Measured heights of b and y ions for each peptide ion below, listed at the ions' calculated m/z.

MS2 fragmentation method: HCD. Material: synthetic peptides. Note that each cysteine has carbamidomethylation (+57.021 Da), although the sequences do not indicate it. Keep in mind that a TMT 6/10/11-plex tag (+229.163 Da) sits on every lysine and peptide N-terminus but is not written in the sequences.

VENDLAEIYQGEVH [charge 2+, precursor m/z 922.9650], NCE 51
[156.077]=100 y(1)
[255.145]=7 y(2)
[329.239]=24 b(1)
[458.281]=16 b(2)
[572.324]=9 b(3)
[687.351]=79 b(4)
[800.435]=16 b(5)
[871.472]=11 b(6)
[1000.515]=7 b(7)

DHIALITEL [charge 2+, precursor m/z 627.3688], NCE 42
[132.102]=6 y(1)
[333.692]=90 b(4)++
[345.197]=15 b(1)
[390.234]=12 b(5)++
[482.256]=100 b(2)
[595.340]=30 b(3)
[666.377]=67 b(4)
[779.461]=24 b(5)
[892.545]=2 b(6)

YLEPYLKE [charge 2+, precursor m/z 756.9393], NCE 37
[393.234]=82 b(1)
[505.318]=38 y(2)
[506.318]=50 b(2)
[618.402]=24 y(3)
[635.360]=96 b(3)
[683.413]=20 b(7)++
[732.413]=7 b(4)
[781.466]=10 y(4)
[878.518]=100 y(5)
[895.476]=17 b(5)
[1007.561]=19 y(6)
[1008.560]=17 b(6)
[1120.645]=18 y(7)

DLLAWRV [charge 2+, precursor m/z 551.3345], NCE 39
[118.086]=4 y(1)
[274.187]=5 y(2)
[345.197]=49 b(1)
[458.281]=46 b(2)
[460.267]=3 y(3)
[492.795]=15 b(6)++
[531.304]=11 y(4)
[571.365]=71 b(3)
[642.402]=100 b(4)
[644.388]=8 y(5)
[757.472]=41 y(6)
[828.482]=14 b(5)

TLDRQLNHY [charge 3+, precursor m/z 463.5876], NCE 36
[182.081]=15 y(1)
[319.140]=10 y(2)
[331.218]=10 b(1)
[358.219]=18 b(4)++
[422.248]=17 b(5)++
[444.302]=10 b(2)
[478.790]=14 b(6)++
[535.811]=100 b(7)++
[559.329]=29 b(3)
[604.341]=8 b(8)++
[715.430]=8 b(4)
[1070.616]=9 b(7)

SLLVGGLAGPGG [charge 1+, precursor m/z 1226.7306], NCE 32
[230.114]=11 y(3)
[287.135]=8 y(4)
[317.202]=12 b(1)
[358.172]=4 y(5)
[430.286]=42 b(2)
[471.256]=1 y(6)
[543.370]=100 b(3)
[585.299]=2 y(8)
[642.439]=88 b(4)
[684.367]=3 y(9)
[699.460]=33 b(5)
[756.482]=79 b(6)
[797.452]=1 y(10)
[869.566]=85 b(7)
[940.603]=77 b(8)
[997.624]=49 b(9)
[1151.699]=4 b(11)

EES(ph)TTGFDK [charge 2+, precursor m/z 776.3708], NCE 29
[359.213]=32 b(1)
[376.276]=100 y(1)
[488.255]=27 b(2)
[491.303]=14 y(2)
[638.371]=8 y(3)
[655.254]=2 b(3)
[695.393]=26 y(4)
[796.440]=17 y(5)
[857.349]=2 b(5)
[897.488]=26 y(6)
[914.371]=2 b(6)
[1064.486]=5 y(7)
[1176.466]=14 b(8)
[1193.529]=2 y(8)

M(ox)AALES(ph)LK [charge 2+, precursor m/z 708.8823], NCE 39
[376.276]=100 y(1)
[377.206]=27 b(1)
[448.243]=17 b(2)
[489.360]=52 y(2)
[519.280]=17 b(3)
[632.364]=10 b(4)
[761.406]=7 b(5)

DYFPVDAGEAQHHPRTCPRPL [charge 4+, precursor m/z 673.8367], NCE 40
[229.155]=13 y(2)
[345.197]=74 b(1)
[482.309]=4 y(4)
[498.774]=9 y(8)++
[508.260]=100 b(2)
[566.269]=2 b(13)+++
[567.303]=6 y(9)++
[635.833]=5 y(10)++
[642.339]=2 y(5)
[655.329]=95 b(3)
[699.862]=2 y(11)++
[735.381]=6 y(12)++
[743.387]=4 y(6)
[752.382]=4 b(4)
[799.902]=2 y(13)++
[828.413]=4 y(14)++
[851.450]=1 b(5)
[863.931]=6 y(15)++
[921.445]=4 y(16)++
[966.477]=4 b(6)
[996.541]=3 y(8)

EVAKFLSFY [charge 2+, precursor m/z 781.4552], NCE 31
[182.081]=2 y(1)
[329.150]=5 y(2)
[359.213]=26 b(1)
[416.182]=1 y(3)
[443.792]=20 b(4)++
[458.281]=21 b(2)
[517.326]=43 b(5)++
[529.318]=12 b(3)
[573.868]=87 b(6)++
[617.384]=100 b(7)++
[690.918]=56 b(8)++
[886.576]=6 b(4)
[1033.592]=12 y(6)
[1104.629]=18 y(7)
[1146.729]=6 b(6)
[1203.698]=15 y(8)
[1233.761]=4 b(7)

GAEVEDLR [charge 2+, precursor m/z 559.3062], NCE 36
[175.119]=35 y(1)
[287.192]=5 b(1)
[288.203]=100 y(2)
[358.229]=6 b(2)
[403.230]=9 y(3)
[487.271]=25 b(3)
[532.273]=2 y(4)
[586.340]=21 b(4)
[631.341]=9 y(5)
[715.382]=17 b(5)
[760.384]=4 y(6)
[830.409]=100 b(6)
[831.421]=19 y(7)
[943.493]=9 b(7)